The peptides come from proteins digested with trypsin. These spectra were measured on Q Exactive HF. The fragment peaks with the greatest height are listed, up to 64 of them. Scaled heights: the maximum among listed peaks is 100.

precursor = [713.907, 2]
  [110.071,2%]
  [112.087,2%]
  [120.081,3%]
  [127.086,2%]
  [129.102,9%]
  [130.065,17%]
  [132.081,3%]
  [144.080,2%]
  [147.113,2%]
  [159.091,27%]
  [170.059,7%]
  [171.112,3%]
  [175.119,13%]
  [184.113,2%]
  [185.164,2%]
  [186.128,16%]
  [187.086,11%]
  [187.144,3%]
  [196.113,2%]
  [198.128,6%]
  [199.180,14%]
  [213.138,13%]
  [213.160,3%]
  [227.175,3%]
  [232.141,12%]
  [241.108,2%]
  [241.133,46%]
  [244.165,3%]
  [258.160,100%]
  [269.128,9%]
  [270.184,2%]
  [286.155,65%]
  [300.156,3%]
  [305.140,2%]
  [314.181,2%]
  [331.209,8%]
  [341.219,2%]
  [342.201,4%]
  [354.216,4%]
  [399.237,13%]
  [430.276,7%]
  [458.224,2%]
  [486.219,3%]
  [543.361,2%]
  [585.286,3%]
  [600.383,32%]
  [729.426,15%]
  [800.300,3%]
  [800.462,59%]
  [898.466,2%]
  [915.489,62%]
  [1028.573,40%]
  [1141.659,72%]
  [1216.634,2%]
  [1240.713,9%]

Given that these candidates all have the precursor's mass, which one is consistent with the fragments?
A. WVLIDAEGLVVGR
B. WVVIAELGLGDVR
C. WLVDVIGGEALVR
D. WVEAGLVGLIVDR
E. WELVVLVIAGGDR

Answer: A (WVLIDAEGLVVGR). The b and y ions that match come to 13 for A, 5 for B, 4 for C, 4 for D and 3 for E.

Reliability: near certain
Annotation:
- 258.16: a2
- 1141.66: y11
- 286.16: b2
- 915.49: y9
- 800.46: y8
- 1028.57: y10
- 600.38: y6
- 159.09: imm(W)
- 729.43: y7
- 199.18: LI-CO internal
- 175.12: y1
- 399.24: b3
- 232.14: y2
- 331.21: y3
- 430.28: y4
- 342.20: LID internal
- 171.11: GL internal
- 300.16: IDA internal
- 227.18: LI internal
- 213.16: VL internal
- 898.47: y9-NH3
- 112.09: imm(R-NH3)
- 314.18: y3-NH3
- 185.16: VL-CO internal
- 543.36: y5